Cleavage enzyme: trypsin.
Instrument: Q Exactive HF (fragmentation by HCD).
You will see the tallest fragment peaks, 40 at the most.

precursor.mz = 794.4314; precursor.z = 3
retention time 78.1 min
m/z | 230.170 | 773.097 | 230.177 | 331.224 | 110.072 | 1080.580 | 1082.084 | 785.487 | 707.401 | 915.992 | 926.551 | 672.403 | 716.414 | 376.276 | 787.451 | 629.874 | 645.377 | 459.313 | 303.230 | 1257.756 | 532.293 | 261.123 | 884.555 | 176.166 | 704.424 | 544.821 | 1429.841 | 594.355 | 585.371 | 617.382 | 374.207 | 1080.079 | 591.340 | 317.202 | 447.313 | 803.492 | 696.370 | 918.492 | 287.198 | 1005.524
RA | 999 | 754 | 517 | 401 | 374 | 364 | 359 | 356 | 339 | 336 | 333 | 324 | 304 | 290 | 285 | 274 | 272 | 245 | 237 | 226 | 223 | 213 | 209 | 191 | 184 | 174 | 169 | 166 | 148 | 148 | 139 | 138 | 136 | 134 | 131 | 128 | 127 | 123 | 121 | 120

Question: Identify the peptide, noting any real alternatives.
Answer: (tmt)-SGTGIAAMSVMRPEQIM(ox)K(tmt)
Estimated probability: 0.95
Other candidates: none

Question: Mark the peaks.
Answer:
- 230.17: whole tag
- 317.20: b1+
- 376.28: y1+
- 459.31: y2-CH4SO+
- 532.29: b4+
- 617.38: a5+
- 645.38: b5+
- 696.37: b12++
- 716.41: b6+
- 773.10: parent-CH4SO+++
- 787.45: b7+
- 918.49: b8+
- 926.55: y6-CH4SO+
- 1005.52: b9+

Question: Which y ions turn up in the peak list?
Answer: y1.

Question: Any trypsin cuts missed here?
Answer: Missed cleavages: none.